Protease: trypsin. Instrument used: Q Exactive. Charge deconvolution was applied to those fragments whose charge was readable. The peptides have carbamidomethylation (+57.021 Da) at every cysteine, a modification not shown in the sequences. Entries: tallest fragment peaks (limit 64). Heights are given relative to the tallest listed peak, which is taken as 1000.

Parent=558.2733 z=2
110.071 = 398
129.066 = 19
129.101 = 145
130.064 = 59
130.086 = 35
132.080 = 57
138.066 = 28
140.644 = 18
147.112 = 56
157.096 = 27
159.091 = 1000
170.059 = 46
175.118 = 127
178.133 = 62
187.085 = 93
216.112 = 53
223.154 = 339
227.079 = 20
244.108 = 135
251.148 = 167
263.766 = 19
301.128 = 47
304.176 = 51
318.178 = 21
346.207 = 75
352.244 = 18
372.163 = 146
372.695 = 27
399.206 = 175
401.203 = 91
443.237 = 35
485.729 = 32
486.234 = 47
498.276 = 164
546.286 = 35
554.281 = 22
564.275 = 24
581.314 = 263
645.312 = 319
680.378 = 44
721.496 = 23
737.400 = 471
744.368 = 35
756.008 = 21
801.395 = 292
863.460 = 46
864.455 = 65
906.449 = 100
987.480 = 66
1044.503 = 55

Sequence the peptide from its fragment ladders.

A precursor at m/z 558.2733 with charge 2+ means a neutral mass of 1114.532 Da.

y-ion series, C-terminus onward, starting at 19.018 (water plus a proton):
y1 175.118: +156.100 = R
y3 399.206: +224.088 = possibly H + S
y4 498.276: +99.070 = V
y5 645.312: +147.036 = M(+15.99)
y6 744.368: +99.056 = V
y7 801.395: +57.027 = G
y8 987.480: +186.085 = W
y9 1044.503: +57.023 = G
From the final y ion to the full peptide (MH+): 71.04 = A

b series (read from the N-terminus; start 1.007, a proton):
b ion 129.066: +128.059 = possibly Q, or A + G
b ion 372.163: +243.097 = possibly D + Q, or E + N, or G + W

Reading, N- to C-terminus: AGWGVM[Oxidation]V<224.088>R (unresolved stretches are given as masses).

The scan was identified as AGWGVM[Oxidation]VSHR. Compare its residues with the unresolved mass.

224.088 Da is SH, whose residues add up to 224.091.
Calculated mass 1114.534 Da; observed 1114.532 Da.

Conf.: 99%
Matched peaks: 175.118 -> y1 +R, 399.206 -> y3 +SH, 498.276 -> y4 +V, 645.312 -> y5 +M[Oxidation], 744.368 -> y6 +V, 372.695 -> y6^2, 801.395 -> y7 +G, 401.203 -> y7^2, 987.480 -> y8 +W, 1044.503 -> y9 +G, 129.066 -> b2 +AG, 372.163 -> b4 +WG, 581.314 -> y5-CH4SO, 680.378 -> y6-CH4SO, 737.400 -> y7-CH4SO, 485.729 -> y8-NH3^2, 129.101 -> int. GV-CO, 157.096 -> int. GV, 216.112 -> int. GW-CO, 244.108 -> int. GW, 301.128 -> int. GWG, 110.071 -> imm H, 159.091 -> imm W